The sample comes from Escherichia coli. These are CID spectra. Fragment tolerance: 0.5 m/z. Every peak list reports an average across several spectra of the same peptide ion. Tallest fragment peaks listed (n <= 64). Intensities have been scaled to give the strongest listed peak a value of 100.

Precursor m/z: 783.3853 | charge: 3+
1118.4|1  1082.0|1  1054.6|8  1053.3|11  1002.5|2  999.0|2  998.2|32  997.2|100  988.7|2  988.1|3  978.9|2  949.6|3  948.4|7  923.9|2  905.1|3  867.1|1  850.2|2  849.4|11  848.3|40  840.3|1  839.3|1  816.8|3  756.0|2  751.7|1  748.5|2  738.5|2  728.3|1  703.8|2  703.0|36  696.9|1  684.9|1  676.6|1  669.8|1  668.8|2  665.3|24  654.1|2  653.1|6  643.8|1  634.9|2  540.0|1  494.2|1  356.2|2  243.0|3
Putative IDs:
1. IELPSIPDGC(+57.02)VQNAHM(+15.99)FYIK	90%
PTMs: carbamidomethylation on C10 and oxidation on M16
Molecular formula: C105H162N26O31S2
Bonds covered: 6 of 19
Source protein: dTDP-4-amino-4,6-dideoxygalactose transaminase (wecE, P27833)
Position in protein: 277-296
Species: Escherichia coli
Order taken from the database: I1-E2, P7-H15, M16-K20
Peak annotations:
1118.4|1 [?]  1082.0|1 [?]  1054.6|8 [?]  1053.3|11 [y_18^2]  1002.5|2 [?]  999.0|2 [?]  998.2|32 [?]  997.2|100 [y_17^2]  988.7|2 [?]  988.1|3 [y_17-18^2]  978.9|2 [?]  949.6|3 [?]  948.4|7 [y_16^2]  923.9|2 [?]  905.1|3 [y_15^2]  867.1|1 [?]  850.2|2 [?]  849.4|11 [?]  848.3|40 [y_14^2]  840.3|1 [?]  839.3|1 [?]  816.8|3 [b_15^2]  756.0|2 [?]  751.7|1 [?]  748.5|2 [?]  738.5|2 [?]  728.3|1 [?]  703.8|2 [?]  703.0|36 [y_18^3 or b_13-18^2]  696.9|1 [?]  684.9|1 [?]  676.6|1 [?]  669.8|1 [?]  668.8|2 [?]  665.3|24 [y_17^3]  654.1|2 [b_6 13C]  653.1|6 [b_6]  643.8|1 [?]  634.9|2 [?]  540.0|1 [?]  494.2|1 [?]  356.2|2 [b_3]  243.0|3 [b_2]